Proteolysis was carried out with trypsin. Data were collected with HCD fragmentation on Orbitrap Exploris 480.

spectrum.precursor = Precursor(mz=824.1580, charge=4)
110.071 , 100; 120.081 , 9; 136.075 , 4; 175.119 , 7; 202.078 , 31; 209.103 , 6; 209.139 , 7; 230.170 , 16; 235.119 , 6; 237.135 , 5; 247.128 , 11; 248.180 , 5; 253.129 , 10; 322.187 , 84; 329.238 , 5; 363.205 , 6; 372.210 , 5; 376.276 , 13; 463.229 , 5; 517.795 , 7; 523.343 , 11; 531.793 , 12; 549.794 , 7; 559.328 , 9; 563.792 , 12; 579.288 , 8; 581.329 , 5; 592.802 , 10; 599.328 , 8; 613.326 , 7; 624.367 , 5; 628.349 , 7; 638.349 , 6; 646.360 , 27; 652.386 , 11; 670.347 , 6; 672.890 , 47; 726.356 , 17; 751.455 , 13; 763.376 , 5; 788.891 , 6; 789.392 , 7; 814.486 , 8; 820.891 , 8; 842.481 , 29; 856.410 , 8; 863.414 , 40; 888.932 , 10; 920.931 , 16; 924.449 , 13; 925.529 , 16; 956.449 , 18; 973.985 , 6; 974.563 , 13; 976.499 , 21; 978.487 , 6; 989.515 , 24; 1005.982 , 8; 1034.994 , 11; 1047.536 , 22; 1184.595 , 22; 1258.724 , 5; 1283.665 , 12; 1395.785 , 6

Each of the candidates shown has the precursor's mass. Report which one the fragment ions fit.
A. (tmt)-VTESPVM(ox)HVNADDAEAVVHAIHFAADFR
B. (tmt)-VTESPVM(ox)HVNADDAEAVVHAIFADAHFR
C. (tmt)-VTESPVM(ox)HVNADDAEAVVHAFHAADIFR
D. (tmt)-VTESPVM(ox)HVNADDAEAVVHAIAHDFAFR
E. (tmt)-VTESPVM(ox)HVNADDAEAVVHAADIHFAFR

A

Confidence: confident, 99%
Labelled peaks:
110.071,Imm-H
120.081,Imm-F
175.119,y1
209.103,HA internal
209.139,HV-CO internal
230.170,tag ion
237.135,HV internal
322.187,y2
329.238,b1
559.328,b3
563.792,b8²⁺
579.288,y5
592.802,y10²⁺
613.326,b9²⁺
628.349,b4-H2O
646.360,b4
670.347,b10²⁺
726.356,y6
763.376,b12²⁺
814.486,a6
820.891,b13²⁺
842.481,b6
856.410,b14²⁺
863.414,y7
920.931,b15²⁺
956.449,b16²⁺
976.499,y8
989.515,b7
1005.982,b17²⁺
1034.994,y19²⁺
1047.536,y9
1184.595,y10
1283.665,y11